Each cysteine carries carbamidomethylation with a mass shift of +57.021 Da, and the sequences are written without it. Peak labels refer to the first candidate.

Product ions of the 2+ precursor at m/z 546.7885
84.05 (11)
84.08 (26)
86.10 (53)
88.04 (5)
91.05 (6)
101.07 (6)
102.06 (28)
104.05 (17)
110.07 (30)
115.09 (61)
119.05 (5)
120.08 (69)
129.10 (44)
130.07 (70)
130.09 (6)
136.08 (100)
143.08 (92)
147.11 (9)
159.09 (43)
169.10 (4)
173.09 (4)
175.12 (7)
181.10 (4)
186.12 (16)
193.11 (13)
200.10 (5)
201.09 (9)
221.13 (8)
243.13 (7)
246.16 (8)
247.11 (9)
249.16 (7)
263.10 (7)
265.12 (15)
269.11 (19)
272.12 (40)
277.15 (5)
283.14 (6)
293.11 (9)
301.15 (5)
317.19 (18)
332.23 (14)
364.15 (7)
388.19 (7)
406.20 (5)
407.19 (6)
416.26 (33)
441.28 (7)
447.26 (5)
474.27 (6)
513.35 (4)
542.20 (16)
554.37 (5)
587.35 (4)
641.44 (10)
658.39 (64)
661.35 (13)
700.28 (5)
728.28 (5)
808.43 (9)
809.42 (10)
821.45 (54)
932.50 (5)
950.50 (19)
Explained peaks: y2 246.16 | y3 317.19 | y4 416.26 | y6 658.39 | y7 821.45 | y8 950.50 | b2 143.08 | b3 272.12 | a2 115.09 | internal AE-CO 173.09 | internal AE 201.09 | internal LE 243.13 | internal YL-CO 249.16 | internal EY-CO 265.12 | internal YL 277.15 | internal EY 293.11 | internal AEY 364.15 | internal EYL-H2O 388.19 | internal EYL 406.20 | imm(E-H2O) 84.05 | imm(L/I) 86.10 | imm(E) 102.06 | imm(Y) 136.08
Rank 1: AAEYLEVARA
Match confidence: very strong
Other candidates: nothing close
Mods: none
Chemical formula: C48H77N13O16
Intensity explained: 54%
Backbone bonds with an ion: 6 of 9
Neutral mass: 1091.562 Da
Stretches of unproven order: L5-E6, R9-A10
Probably mixed in: HMGTDWTFDVDGKK/3 at m/z 546.25, with y1 147.11 | b2 269.11 | y3 332.23 | y4 447.26 | b5 542.20 | y6 661.35 | b6 728.28

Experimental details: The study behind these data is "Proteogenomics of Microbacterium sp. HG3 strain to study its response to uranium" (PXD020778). The sample derives from Microbacterium sp. The sample: strain: HG3. Proteolysis was carried out with trypsin. The instrument was Q Exactive HF.